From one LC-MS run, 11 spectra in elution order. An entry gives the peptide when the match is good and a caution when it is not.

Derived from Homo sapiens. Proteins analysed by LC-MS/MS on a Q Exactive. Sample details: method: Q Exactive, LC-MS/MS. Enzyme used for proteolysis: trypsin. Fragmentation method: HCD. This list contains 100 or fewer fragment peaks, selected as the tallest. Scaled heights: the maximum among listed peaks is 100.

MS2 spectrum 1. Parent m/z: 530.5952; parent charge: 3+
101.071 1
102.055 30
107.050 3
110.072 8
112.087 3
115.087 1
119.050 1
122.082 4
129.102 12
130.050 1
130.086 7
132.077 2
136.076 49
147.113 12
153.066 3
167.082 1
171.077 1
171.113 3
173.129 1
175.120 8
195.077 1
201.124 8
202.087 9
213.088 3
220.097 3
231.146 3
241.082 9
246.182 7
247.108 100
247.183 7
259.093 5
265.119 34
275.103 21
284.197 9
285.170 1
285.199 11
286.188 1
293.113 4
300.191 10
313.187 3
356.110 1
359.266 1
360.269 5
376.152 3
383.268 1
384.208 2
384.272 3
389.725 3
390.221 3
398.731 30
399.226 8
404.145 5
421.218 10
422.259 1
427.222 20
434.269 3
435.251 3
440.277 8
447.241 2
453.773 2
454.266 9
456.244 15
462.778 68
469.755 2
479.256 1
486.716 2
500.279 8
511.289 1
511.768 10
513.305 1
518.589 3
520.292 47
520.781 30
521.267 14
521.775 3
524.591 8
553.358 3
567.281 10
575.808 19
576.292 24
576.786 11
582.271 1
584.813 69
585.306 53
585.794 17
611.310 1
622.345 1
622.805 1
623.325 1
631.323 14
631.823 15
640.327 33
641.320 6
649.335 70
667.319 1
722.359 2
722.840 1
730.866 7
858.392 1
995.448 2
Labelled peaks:
y1	147.11
y3	440.28
y4	553.36
y7(2+)	434.27
y8(2+)	462.78
y9(2+)	520.29
y10(2+)	584.81
y11(2+)	649.34
y12(2+)	730.87
b2	293.11
y1-H2O	129.10
y1-NH3	130.09
y2-NH3	286.19
y8-H2O(2+)	453.77
y8-NH3(2+)	454.27
y9-H2O(2+)	511.29
y10-H2O(2+)	575.81
y11-H2O(2+)	640.33
y12-NH3(2+)	722.36
b2-H2O	275.10
b3-H2O	404.15
a1	102.06
a2	265.12
precursor-H2O(3+)	524.59
SI-CO internal	173.13
SI internal	201.12
EE-H2O internal	241.08
EE internal	259.09
GAR internal	285.17
H immonium	110.07
R-NH3 immonium	112.09
Y immonium	136.08
Proposed peptide: EYEEDGARSIHRK (60%)

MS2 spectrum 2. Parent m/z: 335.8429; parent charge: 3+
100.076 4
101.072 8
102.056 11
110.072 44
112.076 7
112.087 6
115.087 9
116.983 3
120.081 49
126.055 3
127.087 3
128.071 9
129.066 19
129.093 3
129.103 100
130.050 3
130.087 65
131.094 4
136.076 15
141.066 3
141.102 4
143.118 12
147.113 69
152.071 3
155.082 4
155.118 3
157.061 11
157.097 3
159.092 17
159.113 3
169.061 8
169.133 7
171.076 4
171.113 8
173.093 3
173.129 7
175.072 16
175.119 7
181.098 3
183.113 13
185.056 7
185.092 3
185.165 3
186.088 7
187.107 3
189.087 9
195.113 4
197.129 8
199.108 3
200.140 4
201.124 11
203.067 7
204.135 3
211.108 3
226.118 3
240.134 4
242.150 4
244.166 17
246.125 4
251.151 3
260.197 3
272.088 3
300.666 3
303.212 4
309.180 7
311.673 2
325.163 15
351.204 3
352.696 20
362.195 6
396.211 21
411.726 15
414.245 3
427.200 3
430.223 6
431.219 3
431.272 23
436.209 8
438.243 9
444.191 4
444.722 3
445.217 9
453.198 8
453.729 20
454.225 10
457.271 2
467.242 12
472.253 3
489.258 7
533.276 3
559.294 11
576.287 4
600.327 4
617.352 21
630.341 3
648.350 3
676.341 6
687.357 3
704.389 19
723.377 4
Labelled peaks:
y1	147.11
y2	303.21
y3	431.27
y4	617.35
y4(2+)	309.18
y5	704.39
y5(2+)	352.70
y6(2+)	396.21
y7(2+)	453.73
y1-H2O	129.10
y1-NH3	130.09
y3-NH3	414.25
y4-NH3	600.33
y4-NH3(2+)	300.67
y5-NH3	687.36
y7-H2O(2+)	444.72
a2	187.11
Q immonium	101.07
R-NH3 immonium	112.09
W immonium	159.09
Proposed peptide: VN[+0.9840]SSWQRK (99%)

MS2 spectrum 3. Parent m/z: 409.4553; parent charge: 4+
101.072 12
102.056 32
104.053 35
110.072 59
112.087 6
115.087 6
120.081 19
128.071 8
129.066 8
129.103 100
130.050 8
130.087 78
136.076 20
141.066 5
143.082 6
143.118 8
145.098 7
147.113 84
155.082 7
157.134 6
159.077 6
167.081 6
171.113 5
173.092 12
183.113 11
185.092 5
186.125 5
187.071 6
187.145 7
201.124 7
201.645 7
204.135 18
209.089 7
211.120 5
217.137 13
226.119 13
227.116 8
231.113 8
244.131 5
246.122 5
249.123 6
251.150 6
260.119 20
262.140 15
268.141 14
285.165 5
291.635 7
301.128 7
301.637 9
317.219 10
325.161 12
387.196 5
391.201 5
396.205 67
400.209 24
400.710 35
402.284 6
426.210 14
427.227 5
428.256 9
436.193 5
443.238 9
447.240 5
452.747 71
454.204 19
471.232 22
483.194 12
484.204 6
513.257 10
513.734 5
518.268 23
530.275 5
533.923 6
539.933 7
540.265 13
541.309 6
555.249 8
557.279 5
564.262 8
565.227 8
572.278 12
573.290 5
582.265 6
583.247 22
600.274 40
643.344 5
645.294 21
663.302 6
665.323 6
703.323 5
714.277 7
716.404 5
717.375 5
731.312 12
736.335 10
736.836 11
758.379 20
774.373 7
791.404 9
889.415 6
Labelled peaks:
y1	147.11
y2	262.14
y6	564.26
y8	791.40
y8(2+)	396.21
y9(2+)	452.75
y10(2+)	518.27
b2	285.17
b4	471.23
b5	600.27
b6	731.31
y1-H2O	129.10
y1-NH3	130.09
y2-H2O	244.13
y3-H2O(2+)	173.09
y8-NH3	774.37
y8-H2O(2+)	387.20
b2-NH3	268.14
b3-NH3	325.16
b4-NH3	454.20
b4-H2O(2+)	227.12
b5-H2O	582.27
b5-NH3	583.25
b5-H2O(2+)	291.64
b14-NH3(2+)	736.34
a1	101.07
a4	443.24
a5	572.28
a6	703.32
GT-H2O internal	141.07
GT internal	159.08
GE internal	187.07
E immonium	102.06
M immonium	104.05
R-NH3 immonium	112.09
b14-NH3(2+) isotope	736.84
Proposed peptide: QRGEEMIARSGGTDK (99%)

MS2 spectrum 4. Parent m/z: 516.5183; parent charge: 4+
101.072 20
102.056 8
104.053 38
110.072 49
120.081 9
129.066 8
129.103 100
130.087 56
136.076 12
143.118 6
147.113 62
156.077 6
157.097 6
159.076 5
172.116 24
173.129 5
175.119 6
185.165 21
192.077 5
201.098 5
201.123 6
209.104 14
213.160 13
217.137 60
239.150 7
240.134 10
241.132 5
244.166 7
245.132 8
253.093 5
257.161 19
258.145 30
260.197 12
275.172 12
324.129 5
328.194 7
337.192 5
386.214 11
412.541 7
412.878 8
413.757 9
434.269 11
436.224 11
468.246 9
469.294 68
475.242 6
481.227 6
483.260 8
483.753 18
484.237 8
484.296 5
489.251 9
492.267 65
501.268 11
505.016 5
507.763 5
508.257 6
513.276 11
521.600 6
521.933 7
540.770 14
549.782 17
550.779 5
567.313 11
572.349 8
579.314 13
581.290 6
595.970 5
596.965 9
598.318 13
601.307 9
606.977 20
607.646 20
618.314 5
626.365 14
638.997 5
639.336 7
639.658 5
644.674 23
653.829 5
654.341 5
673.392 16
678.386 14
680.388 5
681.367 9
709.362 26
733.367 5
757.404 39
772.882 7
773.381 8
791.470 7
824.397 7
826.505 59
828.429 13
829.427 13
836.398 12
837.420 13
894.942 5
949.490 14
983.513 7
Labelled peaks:
y1	147.11
y2	275.17
y4	501.27
y5	598.32
y8	983.51
y8(2+)	492.27
y9(2+)	549.78
y10(2+)	618.31
y10(3+)	412.54
y11(2+)	653.83
y11(3+)	436.22
y15(3+)	606.98
y16(3+)	644.67
b2	245.13
b6	757.40
b7	828.43
b8(2+)	483.26
b9(2+)	540.77
b12(2+)	733.37
b12(3+)	489.25
b13(3+)	521.60
b15(2+)	894.94
b15(3+)	596.97
b16(3+)	639.66
y1-H2O	129.10
y1-NH3	130.09
y2-H2O	257.16
y2-NH3	258.15
y4-NH3	484.24
y5-NH3	581.29
y6-NH3	709.36
y8-NH3(2+)	483.75
y14-NH3(2+)	837.42
b13-H2O(2+)	772.88
b13-NH3(2+)	773.38
a2	217.14
AH internal	209.10
HN[+0.9840] internal	253.09
DAH internal	324.13
TRQ internal	386.21
QRID internal	513.28
Q immonium	101.07
E immonium	102.06
M immonium	104.05
H immonium	110.07
y10(3+) isotope	412.88
b13(3+) isotope	521.93
b7 isotope	829.43
Proposed peptide: MLQRIDAHN[+0.9840]TRQPPEQK (99%)

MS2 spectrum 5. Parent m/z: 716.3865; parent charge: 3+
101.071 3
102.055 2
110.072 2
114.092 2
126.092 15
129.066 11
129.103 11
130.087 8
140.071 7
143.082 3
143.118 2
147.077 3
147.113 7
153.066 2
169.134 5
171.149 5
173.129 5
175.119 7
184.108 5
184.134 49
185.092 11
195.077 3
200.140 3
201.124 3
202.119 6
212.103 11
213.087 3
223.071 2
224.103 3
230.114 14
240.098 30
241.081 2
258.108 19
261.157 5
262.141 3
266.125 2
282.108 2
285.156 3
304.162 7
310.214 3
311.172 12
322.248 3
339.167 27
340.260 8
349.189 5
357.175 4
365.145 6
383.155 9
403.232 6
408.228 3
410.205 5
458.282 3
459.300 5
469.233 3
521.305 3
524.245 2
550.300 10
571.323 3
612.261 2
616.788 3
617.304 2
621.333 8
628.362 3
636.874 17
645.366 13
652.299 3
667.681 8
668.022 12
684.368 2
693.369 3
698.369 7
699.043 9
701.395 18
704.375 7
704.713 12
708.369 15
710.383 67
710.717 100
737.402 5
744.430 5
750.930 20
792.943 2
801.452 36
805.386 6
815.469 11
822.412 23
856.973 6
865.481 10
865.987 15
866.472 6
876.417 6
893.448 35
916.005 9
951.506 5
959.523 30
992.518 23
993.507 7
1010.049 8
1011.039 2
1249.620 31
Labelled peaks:
y1	147.11
y4	459.30
y6	645.37
y7	744.43
y8	815.47
y12(2+)	636.87
y13(2+)	701.40
y14(2+)	750.93
y15(2+)	801.45
y16(2+)	865.48
y17(2+)	916.01
y18(2+)	959.52
y19(2+)	1010.05
b2	230.11
b11(2+)	617.30
y1-H2O	129.10
y1-NH3	130.09
y5-NH3	571.32
y12-NH3(2+)	628.36
y15-NH3(2+)	792.94
y16-NH3(2+)	856.97
b2-H2O	212.10
b2-NH3	213.09
b19-NH3(2+)	992.52
a1	101.07
a2	202.12
precursor-H2O(3+)	710.38
precursor-NH3(3+)	710.72
TV-CO internal	173.13
TV internal	201.12
AVGE internal	357.18
E immonium	102.06
y16(2+) isotope	865.99
Proposed peptide: QTSTQTVETRTVAVGEGRVK (99%)

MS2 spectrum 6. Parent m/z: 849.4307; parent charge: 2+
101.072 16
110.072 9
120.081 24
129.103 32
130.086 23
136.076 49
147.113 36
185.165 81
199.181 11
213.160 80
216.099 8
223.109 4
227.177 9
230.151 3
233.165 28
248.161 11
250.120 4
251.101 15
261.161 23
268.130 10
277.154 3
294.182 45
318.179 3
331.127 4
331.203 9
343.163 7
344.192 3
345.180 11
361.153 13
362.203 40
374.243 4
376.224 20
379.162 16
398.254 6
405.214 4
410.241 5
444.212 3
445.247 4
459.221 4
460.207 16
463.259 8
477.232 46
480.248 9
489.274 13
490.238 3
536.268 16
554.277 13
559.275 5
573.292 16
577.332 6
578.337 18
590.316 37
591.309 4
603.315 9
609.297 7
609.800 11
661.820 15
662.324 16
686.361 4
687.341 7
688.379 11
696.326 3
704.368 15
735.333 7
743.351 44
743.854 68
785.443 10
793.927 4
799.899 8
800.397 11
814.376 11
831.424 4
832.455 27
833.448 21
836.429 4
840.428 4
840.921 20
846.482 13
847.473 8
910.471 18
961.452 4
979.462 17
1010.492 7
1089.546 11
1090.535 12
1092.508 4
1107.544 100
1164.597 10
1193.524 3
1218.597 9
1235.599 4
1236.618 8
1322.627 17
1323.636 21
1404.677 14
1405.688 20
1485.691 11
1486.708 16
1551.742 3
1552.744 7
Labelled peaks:
y1	147.11
y2	294.18
y4	480.25
y5	609.30
y6	696.33
y9	1010.49
y10	1107.54
y10(2+)	554.28
y11	1235.60
y12	1322.63
y12(2+)	661.82
y13	1485.69
y13(2+)	743.35
y14(2+)	799.90
b2	213.16
b3	376.22
b4	463.26
b5	591.31
b6	688.38
b11	1218.60
b11(2+)	609.80
b13	1404.68
b14	1551.74
y1-H2O	129.10
y1-NH3	130.09
y2-NH3	277.15
y3-H2O	405.21
y10-H2O	1089.55
y10-NH3	1090.54
b4-H2O	445.25
a2	185.17
precursor-H2O(2+)	840.43
precursor-NH3(2+)	840.92
SQ internal	216.10
YS-CO internal	223.11
YS internal	251.10
YSQ-H2O internal	361.15
YSQ internal	379.16
Q immonium	101.07
F immonium	120.08
Y immonium	136.08
y12(2+) isotope	662.32
y13(2+) isotope	743.85
y14(2+) isotope	800.40
y12 isotope	1323.64
b13 isotope	1405.69
Proposed peptide: VIYSQPSARSEGEFK (99%)

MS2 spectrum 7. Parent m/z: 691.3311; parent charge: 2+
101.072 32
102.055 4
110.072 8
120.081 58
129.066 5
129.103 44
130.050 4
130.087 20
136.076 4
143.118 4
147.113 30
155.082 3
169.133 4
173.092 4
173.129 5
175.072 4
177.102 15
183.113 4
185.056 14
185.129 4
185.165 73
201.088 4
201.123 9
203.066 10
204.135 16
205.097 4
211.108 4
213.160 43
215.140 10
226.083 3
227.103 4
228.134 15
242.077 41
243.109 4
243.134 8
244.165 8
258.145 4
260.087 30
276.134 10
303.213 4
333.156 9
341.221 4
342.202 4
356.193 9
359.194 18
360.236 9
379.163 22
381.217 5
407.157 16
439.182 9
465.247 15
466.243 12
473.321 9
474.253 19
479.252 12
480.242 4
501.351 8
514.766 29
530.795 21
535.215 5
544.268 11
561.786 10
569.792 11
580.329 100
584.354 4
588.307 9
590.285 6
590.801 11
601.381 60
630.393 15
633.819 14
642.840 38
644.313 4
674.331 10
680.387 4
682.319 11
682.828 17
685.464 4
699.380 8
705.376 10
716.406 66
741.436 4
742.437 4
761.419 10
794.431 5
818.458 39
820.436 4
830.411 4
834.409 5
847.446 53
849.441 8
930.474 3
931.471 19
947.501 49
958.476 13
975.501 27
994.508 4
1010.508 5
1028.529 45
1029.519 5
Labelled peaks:
y1	147.11
y2	204.14
y3	360.24
y4	473.32
y5	601.38
y6	716.41
y7	847.45
y8	975.50
y9(2+)	561.79
y11(2+)	633.82
b2	203.07
b3	260.09
b4	407.16
b5	535.22
y1-H2O	129.10
y1-NH3	130.09
y5-NH3	584.35
y6-NH3	699.38
y8-NH3	958.48
b2-H2O	185.06
b3-H2O	242.08
a2	175.07
a4	379.16
precursor-H2O(2+)	682.32
GFQ internal	333.16
Q immonium	101.07
F immonium	120.08
Proposed peptide: DSGFQMN[+0.9840]QLRGK (98%)

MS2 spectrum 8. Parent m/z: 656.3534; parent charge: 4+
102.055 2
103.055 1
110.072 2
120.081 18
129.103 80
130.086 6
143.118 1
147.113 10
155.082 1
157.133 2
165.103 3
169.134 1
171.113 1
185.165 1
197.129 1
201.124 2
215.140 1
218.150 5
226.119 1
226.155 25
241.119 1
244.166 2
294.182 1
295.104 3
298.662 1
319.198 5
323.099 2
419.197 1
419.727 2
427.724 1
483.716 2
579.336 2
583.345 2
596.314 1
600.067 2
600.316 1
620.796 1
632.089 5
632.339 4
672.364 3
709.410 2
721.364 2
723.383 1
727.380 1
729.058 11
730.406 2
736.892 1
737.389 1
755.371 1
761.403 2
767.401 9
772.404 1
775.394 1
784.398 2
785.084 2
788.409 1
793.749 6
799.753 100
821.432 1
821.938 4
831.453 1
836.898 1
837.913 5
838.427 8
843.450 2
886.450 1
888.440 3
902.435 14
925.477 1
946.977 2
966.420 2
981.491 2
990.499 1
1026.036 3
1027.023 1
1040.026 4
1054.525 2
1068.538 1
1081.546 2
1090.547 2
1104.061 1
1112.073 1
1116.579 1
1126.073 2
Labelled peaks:
y1	147.11
y2	218.15
y3	319.20
y7	730.41
y8	831.45
y11(2+)	579.34
y13(2+)	672.36
y14(2+)	736.89
y15(2+)	772.40
y16(2+)	821.94
y17(2+)	886.45
y21(3+)	729.06
y22(3+)	767.40
y23(3+)	799.75
y23(4+)	600.07
y24(4+)	632.09
b2	226.16
y1-H2O	129.10
y1-NH3	130.09
y2-NH3	201.12
VA-CO internal	143.12
VA internal	171.11
PQ internal	226.12
E immonium	102.06
y23(4+) isotope	600.32
y24(4+) isotope	632.34
y14(2+) isotope	737.39
Proposed peptide: PKPN[+0.9840]GRTVEVAEGEAVRTPQSVTAK (99%)

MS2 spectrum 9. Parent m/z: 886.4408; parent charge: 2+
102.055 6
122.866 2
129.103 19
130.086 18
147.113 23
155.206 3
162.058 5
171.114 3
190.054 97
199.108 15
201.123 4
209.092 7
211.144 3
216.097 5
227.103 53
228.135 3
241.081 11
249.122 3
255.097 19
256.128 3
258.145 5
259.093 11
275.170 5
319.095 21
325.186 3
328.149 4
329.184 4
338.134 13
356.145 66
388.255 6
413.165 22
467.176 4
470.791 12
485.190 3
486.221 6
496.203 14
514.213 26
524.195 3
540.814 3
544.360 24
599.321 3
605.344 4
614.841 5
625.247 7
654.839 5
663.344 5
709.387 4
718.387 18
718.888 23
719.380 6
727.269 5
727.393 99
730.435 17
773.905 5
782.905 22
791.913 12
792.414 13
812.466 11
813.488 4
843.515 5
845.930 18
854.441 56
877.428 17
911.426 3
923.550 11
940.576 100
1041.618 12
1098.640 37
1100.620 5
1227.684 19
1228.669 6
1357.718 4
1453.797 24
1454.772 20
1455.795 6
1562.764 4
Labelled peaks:
y1	147.11
y2	275.17
y3	388.26
y4	544.36
y5	730.44
y6	843.52
y7	940.58
y7(2+)	470.79
y8	1041.62
y9	1098.64
y10	1227.68
y12(2+)	727.39
y13(2+)	791.91
b1	190.05
b2	319.10
y1-H2O	129.10
y1-NH3	130.09
y2-NH3	258.15
y7-NH3	923.55
y9-H2O(2+)	540.81
y10-H2O(2+)	605.34
y12-H2O(2+)	718.39
y12-NH3(2+)	718.89
y13-H2O(2+)	782.91
b2-CH4SO	255.10
a1	162.06
precursor-CH4SO(2+)	854.44
precursor-H2O(2+)	877.43
TP-CO internal	171.11
TP internal	199.11
EP-H2O internal	209.09
PL internal	211.14
EP internal	227.10
EE-H2O internal	241.08
GTP internal	256.13
EE internal	259.09
EPE-H2O internal	338.13
EPE internal	356.15
PEEG internal	413.17
EPEE internal	485.19
PEEGT internal	514.21
E immonium	102.06
y13(2+) isotope	792.41
Proposed peptide: [+42.0106]-M[+15.9949]EPEEGTPLWRLQK (99%)

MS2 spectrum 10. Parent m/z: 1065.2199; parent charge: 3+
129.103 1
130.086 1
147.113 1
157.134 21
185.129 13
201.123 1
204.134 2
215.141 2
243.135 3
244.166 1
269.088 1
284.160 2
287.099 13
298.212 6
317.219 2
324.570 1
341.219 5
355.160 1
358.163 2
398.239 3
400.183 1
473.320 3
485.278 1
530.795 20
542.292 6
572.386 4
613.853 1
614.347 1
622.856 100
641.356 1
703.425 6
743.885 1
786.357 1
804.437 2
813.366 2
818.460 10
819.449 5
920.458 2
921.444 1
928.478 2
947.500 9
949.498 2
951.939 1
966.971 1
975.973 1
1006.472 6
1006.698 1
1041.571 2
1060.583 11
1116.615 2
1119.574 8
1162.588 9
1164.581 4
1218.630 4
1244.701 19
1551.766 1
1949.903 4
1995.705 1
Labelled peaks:
y1	147.11
y2	204.13
y3	317.22
y4	473.32
y5	572.39
y6	703.43
y7	818.46
y8	947.50
y9	1060.58
y9(2+)	530.80
y11	1244.70
y11(2+)	622.86
y19(2+)	1116.62
y1-H2O	129.10
y1-NH3	130.09
y11-H2O(2+)	613.85
y11-NH3(2+)	614.35
b17-NH3(2+)	966.97
a2	185.13
IE-CO internal	215.14
IE internal	243.14
AIL internal	298.21
LED internal	358.16
Proposed peptide: [+42.0106]-GIEGTYADLC[+57.0215]TNKDLKKAILEDMVRLGK (90%)

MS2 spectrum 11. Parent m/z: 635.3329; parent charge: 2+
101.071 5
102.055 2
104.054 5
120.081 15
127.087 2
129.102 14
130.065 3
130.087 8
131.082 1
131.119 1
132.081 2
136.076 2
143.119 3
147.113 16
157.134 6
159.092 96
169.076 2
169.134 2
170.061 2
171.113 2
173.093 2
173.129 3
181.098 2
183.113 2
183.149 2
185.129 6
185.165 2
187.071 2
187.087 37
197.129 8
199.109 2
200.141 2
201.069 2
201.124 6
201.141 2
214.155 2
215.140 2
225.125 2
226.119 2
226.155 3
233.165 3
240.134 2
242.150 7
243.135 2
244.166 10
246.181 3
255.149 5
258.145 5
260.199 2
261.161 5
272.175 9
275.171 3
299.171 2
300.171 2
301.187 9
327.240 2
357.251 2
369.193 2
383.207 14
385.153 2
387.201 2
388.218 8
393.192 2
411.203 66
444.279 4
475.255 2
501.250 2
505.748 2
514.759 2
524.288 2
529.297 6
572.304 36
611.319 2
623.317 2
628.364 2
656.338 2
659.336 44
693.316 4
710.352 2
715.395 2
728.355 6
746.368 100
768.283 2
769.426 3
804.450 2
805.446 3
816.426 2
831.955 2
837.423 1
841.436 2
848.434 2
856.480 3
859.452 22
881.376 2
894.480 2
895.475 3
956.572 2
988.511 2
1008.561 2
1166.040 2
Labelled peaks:
y1	147.11
y2	244.17
y3	301.19
y4	388.22
y5	475.26
y6	572.30
y7	659.34
y8	746.37
y9	859.45
b2	225.13
b3	411.20
b4	524.29
b5	611.32
y1-H2O	129.10
y1-NH3	130.09
y2-H2O	226.16
y8-H2O	728.36
y9-H2O	841.44
y10-NH3(2+)	514.76
b3-H2O	393.19
a2	197.13
a3	383.21
LS-CO internal	173.13
LS-H2O internal	183.11
LS internal	201.12
IW-CO internal	272.18
IW internal	300.17
WLS-H2O internal	369.19
WLS internal	387.20
Q immonium	101.07
W immonium	159.09
Proposed peptide: [-17.0265]-QIWLSSPSSGPK (90%)